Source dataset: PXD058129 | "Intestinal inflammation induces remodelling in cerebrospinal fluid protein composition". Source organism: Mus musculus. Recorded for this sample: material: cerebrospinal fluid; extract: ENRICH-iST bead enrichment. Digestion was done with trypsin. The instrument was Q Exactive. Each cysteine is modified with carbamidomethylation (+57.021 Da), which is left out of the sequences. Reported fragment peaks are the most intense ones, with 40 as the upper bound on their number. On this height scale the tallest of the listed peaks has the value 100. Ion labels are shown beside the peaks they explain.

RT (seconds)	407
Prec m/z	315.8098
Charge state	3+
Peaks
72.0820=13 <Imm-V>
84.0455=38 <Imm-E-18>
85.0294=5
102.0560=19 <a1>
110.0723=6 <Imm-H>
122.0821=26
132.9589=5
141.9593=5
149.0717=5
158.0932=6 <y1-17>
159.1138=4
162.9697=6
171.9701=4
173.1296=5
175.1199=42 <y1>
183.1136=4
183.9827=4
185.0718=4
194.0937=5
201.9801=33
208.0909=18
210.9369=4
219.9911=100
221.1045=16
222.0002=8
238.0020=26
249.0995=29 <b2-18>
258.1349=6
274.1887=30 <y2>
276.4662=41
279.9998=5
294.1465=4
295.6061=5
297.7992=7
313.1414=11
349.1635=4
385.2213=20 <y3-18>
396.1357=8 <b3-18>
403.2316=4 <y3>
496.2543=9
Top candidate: EHM[+15.9949]EEVR
Conf.: 0.90
Next best: -
Chemical formula: C37H60N12O15S; Monoisotopic mass: 944.4022 Da; Precursor error: +5.7 ppm; Share of listed intensity explained: 36%; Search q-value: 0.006; Residues the ladder does not order: E1-E4